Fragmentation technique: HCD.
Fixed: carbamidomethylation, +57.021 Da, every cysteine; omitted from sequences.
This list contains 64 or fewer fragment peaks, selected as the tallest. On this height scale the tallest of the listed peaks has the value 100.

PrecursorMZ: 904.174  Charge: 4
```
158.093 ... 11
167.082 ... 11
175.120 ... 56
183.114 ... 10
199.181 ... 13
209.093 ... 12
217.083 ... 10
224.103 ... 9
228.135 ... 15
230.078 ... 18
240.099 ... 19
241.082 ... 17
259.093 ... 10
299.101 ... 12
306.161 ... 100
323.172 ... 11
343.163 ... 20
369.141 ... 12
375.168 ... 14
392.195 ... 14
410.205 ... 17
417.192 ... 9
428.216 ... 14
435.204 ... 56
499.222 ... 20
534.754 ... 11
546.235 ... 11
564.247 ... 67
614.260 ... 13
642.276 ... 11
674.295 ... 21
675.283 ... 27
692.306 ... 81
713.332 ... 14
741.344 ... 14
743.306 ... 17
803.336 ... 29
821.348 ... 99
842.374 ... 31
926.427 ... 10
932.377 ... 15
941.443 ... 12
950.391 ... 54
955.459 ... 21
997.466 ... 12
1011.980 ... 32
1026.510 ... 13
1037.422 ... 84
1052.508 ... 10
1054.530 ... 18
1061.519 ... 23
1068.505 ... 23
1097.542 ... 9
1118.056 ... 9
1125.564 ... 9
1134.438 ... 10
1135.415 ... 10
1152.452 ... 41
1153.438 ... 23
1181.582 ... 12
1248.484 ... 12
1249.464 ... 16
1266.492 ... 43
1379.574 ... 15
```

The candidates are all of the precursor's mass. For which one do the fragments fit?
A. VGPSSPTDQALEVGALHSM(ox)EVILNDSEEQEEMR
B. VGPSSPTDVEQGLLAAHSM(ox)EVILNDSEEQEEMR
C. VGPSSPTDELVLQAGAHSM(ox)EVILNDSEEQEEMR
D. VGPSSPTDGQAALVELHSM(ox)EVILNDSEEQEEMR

Candidate D.

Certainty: 0.99
Explained peaks: 175.120 -> y1; 306.161 -> y2; 435.204 -> y3; 564.247 -> y4; 692.306 -> y5; 821.348 -> y6; 950.391 -> y7; 1037.422 -> y8; 1152.452 -> y9; 1266.492 -> y10; 1379.574 -> y11; 428.216 -> b5; 741.344 -> b8; 926.427 -> b10; 997.466 -> b11; 1068.505 -> b12; 1181.582 -> b13; 1011.980 -> b20++; 1061.519 -> b21++; 1118.056 -> b22++; 158.093 -> y1-NH3; 417.192 -> y3-H2O; 546.235 -> y4-H2O; 674.295 -> y5-H2O; 675.283 -> y5-NH3; 803.336 -> y6-H2O; 932.377 -> y7-H2O; 1134.438 -> y9-H2O; 1135.415 -> y9-NH3; 1248.484 -> y10-H2O; 1249.464 -> y10-NH3; 323.172 -> b4-H2O; 410.205 -> b5-H2O; 1052.508 -> b21-H2O++; 217.083 -> int(TD); 228.135 -> int(LN); 230.078 -> int(ND); 241.082 -> int(EE-H2O); 259.093 -> int(EE); 343.163 -> int(LND)